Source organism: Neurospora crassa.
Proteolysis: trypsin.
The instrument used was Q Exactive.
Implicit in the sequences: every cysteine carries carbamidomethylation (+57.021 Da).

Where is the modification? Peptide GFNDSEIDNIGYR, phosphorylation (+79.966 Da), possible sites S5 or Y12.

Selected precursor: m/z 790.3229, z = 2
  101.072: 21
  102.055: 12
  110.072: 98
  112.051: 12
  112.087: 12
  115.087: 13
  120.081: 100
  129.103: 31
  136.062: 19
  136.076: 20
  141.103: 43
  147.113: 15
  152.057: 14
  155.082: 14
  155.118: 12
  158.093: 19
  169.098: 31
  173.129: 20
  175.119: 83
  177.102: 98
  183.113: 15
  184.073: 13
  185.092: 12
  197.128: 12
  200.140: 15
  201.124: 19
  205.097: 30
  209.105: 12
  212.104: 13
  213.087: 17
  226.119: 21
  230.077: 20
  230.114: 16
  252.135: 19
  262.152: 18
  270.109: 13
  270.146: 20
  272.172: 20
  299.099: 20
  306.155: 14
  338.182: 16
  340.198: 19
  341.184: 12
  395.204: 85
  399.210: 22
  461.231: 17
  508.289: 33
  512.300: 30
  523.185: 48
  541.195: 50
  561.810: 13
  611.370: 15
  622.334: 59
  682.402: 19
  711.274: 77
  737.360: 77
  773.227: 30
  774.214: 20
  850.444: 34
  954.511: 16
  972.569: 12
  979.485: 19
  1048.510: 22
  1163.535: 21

Checked against y3 at 395.204, y5 at 622.334 and y6 at 737.360: S5 fits, no fit for Y12. Answer: S5 (GFNDS[Phospho]EIDNIGYR).

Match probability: 99%
Marked peaks:
102.055: Imm-E
112.087: Imm-R-NH3
120.081: Imm-F
136.076: Imm-Y
158.093: y1-NH3
175.119: y1
177.102: a2
205.097: b2
230.077: internal ND
338.182: y2
395.204: y3
508.289: y4
622.334: y5
737.360: y6
850.444: y7
979.485: y8
1048.510: y9-H3PO4
1163.535: y10-H3PO4